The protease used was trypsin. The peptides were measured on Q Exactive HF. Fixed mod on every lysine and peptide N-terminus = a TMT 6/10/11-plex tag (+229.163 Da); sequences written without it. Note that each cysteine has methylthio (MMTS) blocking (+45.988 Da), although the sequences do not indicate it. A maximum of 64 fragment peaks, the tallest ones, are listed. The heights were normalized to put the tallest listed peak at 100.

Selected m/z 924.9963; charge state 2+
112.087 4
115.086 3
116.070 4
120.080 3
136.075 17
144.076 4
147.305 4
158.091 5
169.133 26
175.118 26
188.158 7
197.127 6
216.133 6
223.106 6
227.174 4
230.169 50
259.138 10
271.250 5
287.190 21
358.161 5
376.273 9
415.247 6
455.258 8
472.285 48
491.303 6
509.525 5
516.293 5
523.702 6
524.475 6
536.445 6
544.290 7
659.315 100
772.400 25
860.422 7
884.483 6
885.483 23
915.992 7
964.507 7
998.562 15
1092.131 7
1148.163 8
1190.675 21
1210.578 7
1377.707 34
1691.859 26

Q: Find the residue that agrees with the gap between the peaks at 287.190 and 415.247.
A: gap=128.057; residue=glutamine (Q); residue mass=128.059

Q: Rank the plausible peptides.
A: GQEDLILSYEPVTR
Assignment confidence: 99%
Could also be: none

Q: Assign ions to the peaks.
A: 175.118 -> y1, 472.285 -> y4, 964.507 -> y8, 1190.675 -> y10, 287.190 -> b1, 415.247 -> b2, 544.290 -> b3, 659.315 -> b4, 772.400 -> b5, 885.483 -> b6, 998.562 -> b7, 1377.707 -> b10, 158.091 -> y1-NH3, 259.138 -> y2-NH3, 455.258 -> y4-NH3, 516.293 -> a3, 915.992 -> p-H2O++, 169.133 -> internal-PV-CO, 197.127 -> internal-PV, 227.174 -> internal-LI, 358.161 -> internal-EDL, 112.087 -> Imm-R-NH3, 136.075 -> Imm-Y, 230.169 -> intact tag

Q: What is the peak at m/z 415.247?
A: You are looking at b2 at m/z 415.247, which corresponds to the first 2 residues (GQ), charge 1+.

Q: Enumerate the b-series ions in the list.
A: b1, b2, b3, b4, b5, b6, b7 and b10.